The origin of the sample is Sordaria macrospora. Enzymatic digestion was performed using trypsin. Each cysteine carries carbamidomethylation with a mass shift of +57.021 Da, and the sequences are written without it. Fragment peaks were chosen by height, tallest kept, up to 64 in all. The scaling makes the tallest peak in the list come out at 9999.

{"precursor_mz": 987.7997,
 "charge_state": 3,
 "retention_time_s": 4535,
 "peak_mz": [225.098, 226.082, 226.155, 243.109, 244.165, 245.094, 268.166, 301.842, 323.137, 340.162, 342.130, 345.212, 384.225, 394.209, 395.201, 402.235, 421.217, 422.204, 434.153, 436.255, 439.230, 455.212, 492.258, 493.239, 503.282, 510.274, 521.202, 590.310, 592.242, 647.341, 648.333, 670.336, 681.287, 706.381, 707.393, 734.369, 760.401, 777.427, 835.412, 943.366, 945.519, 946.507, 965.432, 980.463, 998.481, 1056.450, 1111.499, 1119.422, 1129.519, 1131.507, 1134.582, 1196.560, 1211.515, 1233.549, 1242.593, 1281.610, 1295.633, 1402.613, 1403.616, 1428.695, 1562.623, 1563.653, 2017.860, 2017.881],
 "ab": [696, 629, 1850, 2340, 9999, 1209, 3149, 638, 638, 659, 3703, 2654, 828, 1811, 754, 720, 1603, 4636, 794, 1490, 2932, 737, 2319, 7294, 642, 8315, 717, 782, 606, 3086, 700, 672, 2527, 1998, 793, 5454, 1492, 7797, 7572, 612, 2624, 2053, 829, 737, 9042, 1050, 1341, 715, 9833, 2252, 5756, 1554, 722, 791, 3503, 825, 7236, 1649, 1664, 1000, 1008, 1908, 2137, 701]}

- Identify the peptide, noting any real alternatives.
  QNPVAPVAPAPEDLCCIMYTSGSTGTPK (confident)

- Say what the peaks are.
  244.165 = y2 +PK; 345.212 = y3 +T; 402.235 = y4 +G; 503.282 = y5 +T; 590.310 = y6 +S; 647.341 = y7 +G; 734.369 = y8 +S; 835.412 = y9 +T; 998.481 = y10 +Y; 1129.519 = y11 +M; 1242.593 = y12 +I; 1402.613 = y13 +C; 243.109 = b2 +QN; 340.162 = b3 +P; 439.230 = b4 +V; 510.274 = b5 +A; 706.381 = b7 +PV; 777.427 = b8 +A; 945.519 = b10 +PA; 226.155 = y2-H2O; 384.225 = y4-H2O; 980.463 = y10-H2O; 1111.499 = y11-H2O; 225.098 = b2-H2O; 226.082 = b2-NH3; 323.137 = b3-NH3; 421.217 = b4-H2O; 422.204 = b4-NH3; 492.258 = b5-H2O; 493.239 = b5-NH3; 760.401 = b8-NH3; 268.166 = PVA internal; 342.130 = PED internal; 434.153 = LCC internal; 436.255 = PVAPA internal; 455.212 = PEDL internal; 1403.616 = y13 M+1

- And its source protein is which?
  AMP-dependent synthetase/ligase domain-containing protein (SMACR_01764, A0A8S9A0U6), residues 258 to 285.